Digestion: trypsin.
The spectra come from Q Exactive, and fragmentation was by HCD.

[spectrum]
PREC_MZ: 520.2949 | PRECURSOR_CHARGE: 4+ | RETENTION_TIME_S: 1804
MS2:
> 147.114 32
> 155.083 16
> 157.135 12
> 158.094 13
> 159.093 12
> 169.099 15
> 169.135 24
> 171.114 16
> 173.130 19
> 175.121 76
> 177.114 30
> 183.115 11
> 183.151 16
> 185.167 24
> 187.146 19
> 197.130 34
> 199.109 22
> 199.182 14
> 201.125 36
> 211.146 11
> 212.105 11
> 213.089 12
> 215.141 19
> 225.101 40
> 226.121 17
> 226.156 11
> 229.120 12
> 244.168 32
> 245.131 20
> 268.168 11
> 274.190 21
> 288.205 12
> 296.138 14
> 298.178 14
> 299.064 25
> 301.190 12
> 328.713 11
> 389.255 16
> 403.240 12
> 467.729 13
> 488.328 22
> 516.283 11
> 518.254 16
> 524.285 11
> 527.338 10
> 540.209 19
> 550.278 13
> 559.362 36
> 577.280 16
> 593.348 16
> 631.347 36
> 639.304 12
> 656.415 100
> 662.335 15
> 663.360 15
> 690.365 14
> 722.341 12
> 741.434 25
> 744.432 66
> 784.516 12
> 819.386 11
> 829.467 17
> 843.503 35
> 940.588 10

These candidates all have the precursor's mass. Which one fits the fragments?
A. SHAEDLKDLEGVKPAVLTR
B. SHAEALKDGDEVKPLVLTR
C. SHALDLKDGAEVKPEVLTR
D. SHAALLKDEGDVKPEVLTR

A, sequence SHAEDLKDLEGVKPAVLTR. Count the b and y ions that match: 10 for A, 6 for B, 5 for C and 6 for D.

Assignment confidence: confident, 99%
Marked peaks:
656.415  y6
175.121  y1
225.101  b2
559.362  y5
488.328  y4
540.209  b5
389.255  y3
296.138  b3
158.094  y1-NH3
639.304  b12-NH3++
784.516  y7
268.168  int(PAV)
328.713  y6++